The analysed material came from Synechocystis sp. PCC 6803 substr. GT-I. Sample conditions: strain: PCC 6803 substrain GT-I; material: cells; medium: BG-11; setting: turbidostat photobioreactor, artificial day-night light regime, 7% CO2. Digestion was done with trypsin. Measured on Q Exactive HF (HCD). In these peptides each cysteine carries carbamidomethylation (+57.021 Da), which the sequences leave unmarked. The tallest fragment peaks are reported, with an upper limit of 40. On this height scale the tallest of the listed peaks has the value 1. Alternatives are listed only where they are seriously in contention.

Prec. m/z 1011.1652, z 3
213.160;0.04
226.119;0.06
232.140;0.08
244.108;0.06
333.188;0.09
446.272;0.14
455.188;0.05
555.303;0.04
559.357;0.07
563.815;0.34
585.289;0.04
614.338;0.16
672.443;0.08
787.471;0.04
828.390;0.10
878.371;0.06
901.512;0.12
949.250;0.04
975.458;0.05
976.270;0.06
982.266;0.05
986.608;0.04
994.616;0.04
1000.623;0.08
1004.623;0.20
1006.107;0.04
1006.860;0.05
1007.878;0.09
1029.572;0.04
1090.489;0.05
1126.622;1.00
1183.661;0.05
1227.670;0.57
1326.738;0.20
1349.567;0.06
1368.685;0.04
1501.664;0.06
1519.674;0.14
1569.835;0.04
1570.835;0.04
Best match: VLDQEGWFDSGDLGWVTPQNDLILTGR
How sure: very high
Also possible: none close
Modified residues: none
Chemical formula: C136H203N35O44
Calculated mass: 3030.4723 Da
Error: +0.5 ppm
Bonds covered: 19 of 26
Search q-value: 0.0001
Protein: Long-chain-fatty-acid CoA ligase (slr1609, P73004)
Protein positions: 521-547
Taxon: Synechocystis sp.
Precursor neutral mass: 3030.474 Da
Order not fixed by the main ion series: V1-L2, D3-E5, G6-W7, S10-D12, G26-R27
Annotated peaks:
213.160;0.04 b2
226.119;0.06 int(PQ)
232.140;0.08 y2
244.108;0.06 int(GW)
333.188;0.09 y3
446.272;0.14 y4
455.188;0.05 int(PQND)
555.303;0.04 y10-NH3++
559.357;0.07 y5
563.815;0.34 y10++
585.289;0.04 b5
614.338;0.16 y11++
672.443;0.08 y6
787.471;0.04 y7
828.390;0.10 b7
878.371;0.06 unknown
901.512;0.12 y8
949.250;0.04 unknown
975.458;0.05 b8
976.270;0.06 unknown
982.266;0.05 unknown
986.608;0.04 unknown
994.616;0.04 unknown
1000.623;0.08 unknown
1004.623;0.20 unknown
1006.107;0.04 unknown
1006.860;0.05 unknown
1007.878;0.09 unknown
1029.572;0.04 y9
1090.489;0.05 b9
1126.622;1.00 y10
1183.661;0.05 unknown
1227.670;0.57 y11
1326.738;0.20 y12
1349.567;0.06 b12
1368.685;0.04 unknown
1501.664;0.06 b14-H2O
1519.674;0.14 b14
1569.835;0.04 y14
1570.835;0.04 y14 13C